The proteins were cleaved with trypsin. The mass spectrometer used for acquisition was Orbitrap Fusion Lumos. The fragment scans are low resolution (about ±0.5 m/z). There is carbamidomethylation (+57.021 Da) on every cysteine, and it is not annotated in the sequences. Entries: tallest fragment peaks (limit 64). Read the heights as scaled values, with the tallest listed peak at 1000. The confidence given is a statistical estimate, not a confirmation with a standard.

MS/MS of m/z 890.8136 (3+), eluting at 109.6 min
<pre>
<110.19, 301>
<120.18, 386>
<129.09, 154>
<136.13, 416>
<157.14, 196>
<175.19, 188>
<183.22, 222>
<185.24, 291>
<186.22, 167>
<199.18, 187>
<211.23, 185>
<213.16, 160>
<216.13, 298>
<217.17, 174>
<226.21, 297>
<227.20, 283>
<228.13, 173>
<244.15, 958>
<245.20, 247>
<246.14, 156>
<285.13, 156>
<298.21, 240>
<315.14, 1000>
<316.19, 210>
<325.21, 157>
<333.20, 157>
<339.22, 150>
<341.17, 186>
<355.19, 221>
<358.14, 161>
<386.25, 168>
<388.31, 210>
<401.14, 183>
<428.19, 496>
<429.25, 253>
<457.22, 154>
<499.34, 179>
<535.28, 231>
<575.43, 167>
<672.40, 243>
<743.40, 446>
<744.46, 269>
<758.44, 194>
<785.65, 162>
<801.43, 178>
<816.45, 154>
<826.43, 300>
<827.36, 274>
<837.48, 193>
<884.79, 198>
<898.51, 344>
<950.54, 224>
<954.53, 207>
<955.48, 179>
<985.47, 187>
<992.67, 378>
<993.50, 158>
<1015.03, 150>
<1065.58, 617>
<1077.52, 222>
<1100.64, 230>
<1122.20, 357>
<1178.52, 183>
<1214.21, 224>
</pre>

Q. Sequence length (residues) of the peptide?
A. 24 residues.

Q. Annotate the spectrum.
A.
m/z 110.19: imm(H)
m/z 120.18: imm(F)
m/z 129.09: y1-H2O
m/z 216.13: a2
m/z 244.15: b2
m/z 315.14: b3
m/z 388.31: y4
m/z 428.19: b4
m/z 535.28: y5
m/z 672.40: y6
m/z 743.40: a7
m/z 837.48: y15++
m/z 950.54: y17++
m/z 985.47: y9
m/z 1015.03: y18++
m/z 1065.58: y19++
m/z 1100.64: y10
m/z 1122.20: y20++
m/z 1178.52: y21++
m/z 1214.21: y22++

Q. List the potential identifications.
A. NEALITEILHDHAIDTVIHFAGLK
Confidence: near certain

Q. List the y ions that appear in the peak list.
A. y4, y5, y6, y9, y10, y15, y17, y18, y19, y20, y21 and y22.

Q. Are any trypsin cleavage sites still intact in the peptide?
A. Count: 0.

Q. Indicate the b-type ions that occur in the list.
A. b2, b3 and b4.